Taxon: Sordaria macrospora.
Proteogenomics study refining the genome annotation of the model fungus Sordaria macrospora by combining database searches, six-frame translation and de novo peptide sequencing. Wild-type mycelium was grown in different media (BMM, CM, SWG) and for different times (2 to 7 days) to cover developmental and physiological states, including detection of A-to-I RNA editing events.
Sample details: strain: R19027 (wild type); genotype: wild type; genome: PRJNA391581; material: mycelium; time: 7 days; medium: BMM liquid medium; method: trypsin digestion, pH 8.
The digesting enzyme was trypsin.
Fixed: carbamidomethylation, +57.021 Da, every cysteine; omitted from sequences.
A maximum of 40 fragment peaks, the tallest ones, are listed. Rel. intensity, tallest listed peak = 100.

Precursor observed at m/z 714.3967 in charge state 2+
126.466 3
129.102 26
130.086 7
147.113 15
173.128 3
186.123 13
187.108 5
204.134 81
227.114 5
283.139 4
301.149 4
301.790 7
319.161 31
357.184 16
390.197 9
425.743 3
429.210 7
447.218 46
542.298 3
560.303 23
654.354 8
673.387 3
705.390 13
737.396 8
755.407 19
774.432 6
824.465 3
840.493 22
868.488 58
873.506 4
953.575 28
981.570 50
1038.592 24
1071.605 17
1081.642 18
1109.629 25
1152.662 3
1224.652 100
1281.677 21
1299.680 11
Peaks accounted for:
mz,ion
1224.652,b12
204.134,y2
868.488,b8
981.570,b9
447.218,y5
319.161,y3
953.575,a9
129.102,y1-H2O
1109.629,b11
1038.592,b10
560.303,y6
840.493,a8
1281.677,b13
755.407,b7
1081.642,a11
1071.605,y11
357.184,b3
147.113,y1
705.390,prec-H2O^2
186.123,y2-H2O
390.197,y4
654.354,b6
737.396,b7-H2O
429.210,y5-H2O
130.086,y1-NH3
774.432,y8
187.108,y2-NH3
873.506,y9
301.149,y3-H2O
673.387,y7
542.298,y6-H2O
425.743,b8-H2O^2
Proposed peptide: [+42.0106]-ASRPTVTIIGADGK
Est. probability: 0.99
Formula: C61H106N18O21 | Error: +0.6 ppm | Matched intensity: 95% | Bond coverage: 10 of 13 | Residues whose order the peaks leave open: A1-R3, P4-T5